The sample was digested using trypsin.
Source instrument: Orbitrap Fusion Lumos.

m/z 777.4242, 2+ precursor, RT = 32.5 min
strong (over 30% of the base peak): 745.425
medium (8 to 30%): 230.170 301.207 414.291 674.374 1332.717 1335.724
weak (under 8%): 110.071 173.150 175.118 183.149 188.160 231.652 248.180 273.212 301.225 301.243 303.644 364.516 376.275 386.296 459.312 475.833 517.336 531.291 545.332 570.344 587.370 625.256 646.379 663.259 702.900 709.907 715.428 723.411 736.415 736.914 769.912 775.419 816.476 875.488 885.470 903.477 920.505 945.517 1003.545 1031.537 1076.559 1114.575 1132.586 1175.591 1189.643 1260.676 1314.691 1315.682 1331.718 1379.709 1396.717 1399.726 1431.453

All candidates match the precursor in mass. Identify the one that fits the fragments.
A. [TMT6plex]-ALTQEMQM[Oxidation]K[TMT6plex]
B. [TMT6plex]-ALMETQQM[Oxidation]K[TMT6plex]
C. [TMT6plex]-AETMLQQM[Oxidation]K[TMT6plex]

Final answer: B, [TMT6plex]-ALMETQQM[Oxidation]K[TMT6plex].

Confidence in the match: near certain
Marked peaks: {"y1": 376.28, "b1": 301.21, "b2": 414.29, "b3": 545.33, "b4": 674.37, "b5": 775.42, "b6": 903.48, "b7": 1031.54, "y2-CH4SO": 459.31, "y3-CH4SO": 587.37, "y4-CH4SO": 715.43, "y5-CH4SO": 816.48, "y6-CH4SO": 945.52, "y7-CH4SO": 1076.56, "y8-CH4SO": 1189.64, "b6-H2O": 885.47, "b8-CH4SO": 1114.58, "a1": 273.21, "a2": 386.30, "a3": 517.34, "a4": 646.38, "a6": 875.49, "a7": 1003.55, "precursor-CH4SO(2+)": 745.43, "cleaved tag": 230.17}